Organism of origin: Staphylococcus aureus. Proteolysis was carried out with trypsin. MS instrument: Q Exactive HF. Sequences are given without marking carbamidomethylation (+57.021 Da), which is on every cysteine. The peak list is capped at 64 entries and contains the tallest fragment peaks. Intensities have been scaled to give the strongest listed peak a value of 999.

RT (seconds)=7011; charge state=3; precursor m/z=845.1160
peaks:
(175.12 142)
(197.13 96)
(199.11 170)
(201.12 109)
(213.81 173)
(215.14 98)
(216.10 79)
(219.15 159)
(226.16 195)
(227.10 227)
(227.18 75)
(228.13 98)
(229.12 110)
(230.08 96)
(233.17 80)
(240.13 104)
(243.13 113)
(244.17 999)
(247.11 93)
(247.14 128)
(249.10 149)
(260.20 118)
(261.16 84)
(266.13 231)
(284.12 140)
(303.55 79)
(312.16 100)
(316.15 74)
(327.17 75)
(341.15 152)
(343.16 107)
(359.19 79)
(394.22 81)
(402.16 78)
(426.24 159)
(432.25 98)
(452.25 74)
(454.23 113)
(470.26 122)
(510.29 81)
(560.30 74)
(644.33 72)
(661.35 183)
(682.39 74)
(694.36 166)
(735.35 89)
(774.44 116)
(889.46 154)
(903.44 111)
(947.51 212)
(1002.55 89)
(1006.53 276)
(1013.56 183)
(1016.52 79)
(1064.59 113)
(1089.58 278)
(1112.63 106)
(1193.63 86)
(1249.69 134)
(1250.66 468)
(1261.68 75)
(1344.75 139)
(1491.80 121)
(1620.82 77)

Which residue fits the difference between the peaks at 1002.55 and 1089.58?
Observed difference: 87.03. Matching residue: serine (S). Residue mass: 87.03.

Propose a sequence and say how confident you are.
1. FVASQMAPAILDTVSLDITQGDIK: very strong, 99%

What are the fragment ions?
219.15 -> a2, 240.13 -> int(APA), 247.14 -> b2, 260.20 -> y2, 316.15 -> int(DTV), 402.16 -> int(TQGD), 432.25 -> y4, 510.29 -> int(PAILD), 560.30 -> y5, 644.33 -> y6-NH3, 661.35 -> y6, 735.35 -> b7, 774.44 -> y7, 889.46 -> y8, 903.44 -> b9, 1002.55 -> y9, 1016.52 -> b10, 1089.58 -> y10, 1193.63 -> y23++
Likely interfering peptide: HQKPTQLNPEGGILETEAAIHVSNVQLLDPK (4+, m/z 844.95): 244.17 -> y2, 266.13 -> b2, 394.22 -> b3, 947.51 -> b8, 1013.56 -> y9, 1112.63 -> y10, 1249.69 -> y11